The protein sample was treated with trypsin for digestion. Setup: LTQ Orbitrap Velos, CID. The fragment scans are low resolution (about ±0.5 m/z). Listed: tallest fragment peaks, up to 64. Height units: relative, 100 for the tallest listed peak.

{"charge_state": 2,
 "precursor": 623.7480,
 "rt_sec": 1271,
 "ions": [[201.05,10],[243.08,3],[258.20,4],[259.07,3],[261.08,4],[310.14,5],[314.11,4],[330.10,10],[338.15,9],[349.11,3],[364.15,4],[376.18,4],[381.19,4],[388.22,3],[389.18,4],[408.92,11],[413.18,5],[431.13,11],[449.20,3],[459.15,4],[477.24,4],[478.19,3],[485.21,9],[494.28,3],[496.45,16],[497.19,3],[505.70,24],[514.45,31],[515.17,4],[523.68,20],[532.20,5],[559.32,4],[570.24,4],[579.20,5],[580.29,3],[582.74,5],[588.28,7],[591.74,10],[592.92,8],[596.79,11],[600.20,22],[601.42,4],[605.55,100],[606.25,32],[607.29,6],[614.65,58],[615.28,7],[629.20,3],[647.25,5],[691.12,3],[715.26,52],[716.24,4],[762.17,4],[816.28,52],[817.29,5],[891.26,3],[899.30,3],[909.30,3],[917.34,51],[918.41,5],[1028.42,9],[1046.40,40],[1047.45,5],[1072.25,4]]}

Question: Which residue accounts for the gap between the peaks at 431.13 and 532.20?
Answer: Gap: 101.07 | Match: threonine (T) | Residue mass: 101.05

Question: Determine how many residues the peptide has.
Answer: 10 residues in total.

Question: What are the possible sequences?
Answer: AEETTDDM(ox)YR
Match probability: 0.99

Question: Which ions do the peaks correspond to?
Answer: y2 +YR at 338.15; y3 +M(ox) at 485.21; y4 +D at 600.20; y5 +D at 715.26; y6 +T at 816.28; y6++ at 408.92; y7 +T at 917.34; y7++ at 459.15; y8 +E at 1046.40; y8++ at 523.68; y9++ +E at 588.28; b2 +AE at 201.05; b3 +E at 330.10; b4 +T at 431.13; b5 +T at 532.20; b6 +D at 647.25; b7 +D at 762.17; b8 +M(ox) at 909.30; b9 +Y at 1072.25; y7-H2O at 899.30; y8-H2O at 1028.42; b4-H2O at 413.18; b6-H2O at 629.20; b8-H2O at 891.26; p-H2O++ at 614.65; y5 M+1 at 716.24; y6 M+1 at 817.29; y7 M+1 at 918.41; y8 M+1 at 1047.45

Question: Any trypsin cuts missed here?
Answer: None.

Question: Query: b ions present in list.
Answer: b2, b3, b4, b5, b6, b7, b8 and b9.